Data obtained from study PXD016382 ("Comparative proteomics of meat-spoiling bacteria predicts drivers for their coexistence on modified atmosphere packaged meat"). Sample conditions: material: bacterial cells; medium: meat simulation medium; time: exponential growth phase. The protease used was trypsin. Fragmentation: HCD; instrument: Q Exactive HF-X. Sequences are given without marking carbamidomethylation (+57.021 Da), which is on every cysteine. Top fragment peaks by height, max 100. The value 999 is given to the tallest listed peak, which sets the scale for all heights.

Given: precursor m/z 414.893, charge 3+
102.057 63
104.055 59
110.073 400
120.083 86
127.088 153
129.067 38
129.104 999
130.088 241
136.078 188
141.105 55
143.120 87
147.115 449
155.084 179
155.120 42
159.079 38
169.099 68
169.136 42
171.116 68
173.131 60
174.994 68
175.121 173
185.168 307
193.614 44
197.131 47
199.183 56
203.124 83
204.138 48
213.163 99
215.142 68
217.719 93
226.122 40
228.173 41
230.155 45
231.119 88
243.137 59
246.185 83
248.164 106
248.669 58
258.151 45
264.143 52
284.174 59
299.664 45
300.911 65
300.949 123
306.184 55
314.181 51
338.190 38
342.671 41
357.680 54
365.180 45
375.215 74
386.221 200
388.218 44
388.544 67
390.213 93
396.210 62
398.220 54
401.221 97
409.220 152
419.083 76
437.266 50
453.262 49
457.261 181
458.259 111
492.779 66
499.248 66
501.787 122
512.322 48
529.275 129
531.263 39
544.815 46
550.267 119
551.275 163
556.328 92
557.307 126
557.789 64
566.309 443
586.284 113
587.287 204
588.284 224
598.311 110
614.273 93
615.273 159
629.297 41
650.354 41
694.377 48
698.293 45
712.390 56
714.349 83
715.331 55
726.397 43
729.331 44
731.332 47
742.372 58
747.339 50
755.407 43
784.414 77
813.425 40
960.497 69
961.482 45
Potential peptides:
1. KGPFADDH[+15.9949]LVK (confidence 35%)
2. KGP[+15.9949]FADDHLVK (confidence 10%)
Precursor neutral mass: 1241.657 Da
Annotated peaks (best match): 147.115: y1; 246.185: y2; 512.322: y4; 314.181: y5++; 742.372: y6; 813.425: y7; 960.497: y8; 529.275: y9++; 557.789: y10++; 731.332: b7; 499.248: b9++; 129.104: y1-H2O; 130.088: y1-NH3; 228.173: y2-H2O; 169.099: b2-NH3; 598.311: b6-H2O; 409.220: precursor-NH3+++; 110.073: H immonium; 120.083: F immonium